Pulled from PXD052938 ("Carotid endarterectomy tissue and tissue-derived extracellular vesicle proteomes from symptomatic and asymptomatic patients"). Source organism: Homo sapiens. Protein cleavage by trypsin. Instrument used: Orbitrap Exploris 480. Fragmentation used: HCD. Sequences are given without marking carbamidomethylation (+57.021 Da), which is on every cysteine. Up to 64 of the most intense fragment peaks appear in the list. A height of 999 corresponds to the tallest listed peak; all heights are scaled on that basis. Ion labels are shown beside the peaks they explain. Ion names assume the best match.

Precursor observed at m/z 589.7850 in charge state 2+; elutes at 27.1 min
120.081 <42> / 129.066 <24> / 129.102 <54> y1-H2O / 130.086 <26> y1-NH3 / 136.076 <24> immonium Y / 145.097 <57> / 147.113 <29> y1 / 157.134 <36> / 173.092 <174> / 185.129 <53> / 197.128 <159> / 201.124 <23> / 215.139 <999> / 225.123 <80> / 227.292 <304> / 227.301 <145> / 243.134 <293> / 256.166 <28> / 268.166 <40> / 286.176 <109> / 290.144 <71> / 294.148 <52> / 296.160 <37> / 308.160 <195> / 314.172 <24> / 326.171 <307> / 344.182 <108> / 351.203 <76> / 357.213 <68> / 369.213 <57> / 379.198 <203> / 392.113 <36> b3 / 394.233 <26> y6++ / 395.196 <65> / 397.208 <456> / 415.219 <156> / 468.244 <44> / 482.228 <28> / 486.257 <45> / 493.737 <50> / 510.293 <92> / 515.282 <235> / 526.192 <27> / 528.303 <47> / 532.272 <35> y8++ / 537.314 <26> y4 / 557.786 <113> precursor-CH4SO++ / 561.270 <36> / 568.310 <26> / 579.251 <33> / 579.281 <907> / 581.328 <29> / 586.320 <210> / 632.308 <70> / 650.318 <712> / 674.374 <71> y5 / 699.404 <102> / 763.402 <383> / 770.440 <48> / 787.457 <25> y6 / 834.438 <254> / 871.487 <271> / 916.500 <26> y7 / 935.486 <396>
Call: DM[Oxidation]EIHAYRK [0.85]
Chemical formula: C50H79N15O16S | Calculated mass: 1177.5550 Da | Source protein: Prelamin-A/C (LMNA, P02545) | Taxon: Homo sapiens | Measured neutral mass: 1177.555 Da